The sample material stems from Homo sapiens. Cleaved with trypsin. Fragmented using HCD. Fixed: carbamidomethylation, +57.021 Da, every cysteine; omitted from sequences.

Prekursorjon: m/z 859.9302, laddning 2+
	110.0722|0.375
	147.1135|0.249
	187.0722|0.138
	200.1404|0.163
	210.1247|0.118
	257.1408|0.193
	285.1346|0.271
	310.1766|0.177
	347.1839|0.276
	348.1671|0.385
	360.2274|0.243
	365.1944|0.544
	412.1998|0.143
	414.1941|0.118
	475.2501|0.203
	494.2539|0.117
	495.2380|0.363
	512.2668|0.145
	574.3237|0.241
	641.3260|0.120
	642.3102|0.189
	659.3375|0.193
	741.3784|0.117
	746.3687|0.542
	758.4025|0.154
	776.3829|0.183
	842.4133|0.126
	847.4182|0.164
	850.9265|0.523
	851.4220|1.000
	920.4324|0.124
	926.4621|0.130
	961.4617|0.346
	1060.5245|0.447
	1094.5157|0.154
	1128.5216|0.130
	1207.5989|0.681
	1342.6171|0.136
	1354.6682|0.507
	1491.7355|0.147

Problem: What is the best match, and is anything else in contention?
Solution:
#1 QVHFFVNASDVDNVK (confidence 99%)

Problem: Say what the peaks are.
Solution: {"H immonium": 110.07, "y1": 147.11, "a2": 200.14, "b2-H2O": 210.12, "HF-CO internal": 257.14, "HF internal": 285.13, "b3-H2O": 347.18, "b3-NH3": 348.17, "y3": 360.23, "b3": 365.19, "y4": 475.25, "b4-H2O": 494.25, "b4-NH3": 495.24, "b4": 512.27, "y5": 574.32, "b5-H2O": 641.33, "b5-NH3": 642.31, "b5": 659.34, "b6-NH3": 741.38, "y13²⁺": 746.37, "b6": 758.40, "y7": 776.38, "y8": 847.42, "p-H2O²⁺": 850.93, "p-NH3²⁺": 851.42, "b8-NH3": 926.46, "y9": 961.46, "y10": 1060.52, "b10-NH3": 1128.52, "y11": 1207.60, "b12-NH3": 1342.62, "y12": 1354.67, "y13": 1491.74}

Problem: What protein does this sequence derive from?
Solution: Carboxypeptidase B2 (CPB2, Q96IY4), residues 67 to 81.

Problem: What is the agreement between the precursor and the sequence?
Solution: The m/z should be 859.9285 in theory, so the error is +2.0 ppm.

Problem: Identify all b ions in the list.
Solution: b3, b4, b5 and b6.